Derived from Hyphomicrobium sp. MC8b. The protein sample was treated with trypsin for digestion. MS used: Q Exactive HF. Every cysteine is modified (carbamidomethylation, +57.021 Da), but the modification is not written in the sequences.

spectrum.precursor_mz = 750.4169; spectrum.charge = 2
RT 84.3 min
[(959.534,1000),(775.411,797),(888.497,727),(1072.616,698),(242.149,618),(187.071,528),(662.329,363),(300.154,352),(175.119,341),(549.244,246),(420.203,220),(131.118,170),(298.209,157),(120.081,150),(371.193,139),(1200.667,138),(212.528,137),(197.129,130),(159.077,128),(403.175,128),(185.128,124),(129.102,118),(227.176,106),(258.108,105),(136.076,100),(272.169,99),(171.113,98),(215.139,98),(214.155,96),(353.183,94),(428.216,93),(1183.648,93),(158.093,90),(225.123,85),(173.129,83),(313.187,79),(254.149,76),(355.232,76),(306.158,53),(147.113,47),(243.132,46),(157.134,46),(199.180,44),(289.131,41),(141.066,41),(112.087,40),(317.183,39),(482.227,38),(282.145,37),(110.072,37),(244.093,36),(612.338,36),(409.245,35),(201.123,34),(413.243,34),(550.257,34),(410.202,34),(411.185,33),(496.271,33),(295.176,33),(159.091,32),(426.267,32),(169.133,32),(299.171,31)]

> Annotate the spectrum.
y1 175.119 | y2 306.158 | y3 420.203 | y4 549.244 | y5 662.329 | y6 775.411 | y7 888.497 | y8 959.534 | y9 1072.616 | y10 1200.667 | b2 187.071 | b3 300.154 | b4 428.216 | b6 612.338 | y1-NH3 158.093 | y2-NH3 289.131 | y3-NH3 403.175 | y10-NH3 1183.648 | b3-H2O 282.145 | b4-H2O 410.202 | b4-NH3 411.185 | a2 159.077 | internal-LA-CO 157.134 | internal-LA 185.128 | internal-IL-CO 199.180 | internal-LQ-CO 214.155 | internal-EL-CO 215.139 | internal-EL-H2O 225.123 | internal-IL 227.176 | internal-LQ 242.149 | internal-EL 243.132 | internal-EN 244.093 | internal-LAI 298.209 | internal-QLA 313.187 | internal-ELQ-H2O 353.183 | internal-LQL 355.232 | internal-ELQ 371.193 | internal-LQLA 426.267 | R-NH3 immonium 112.087

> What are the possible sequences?
GELQLAILIENMR
Certainty: 0.99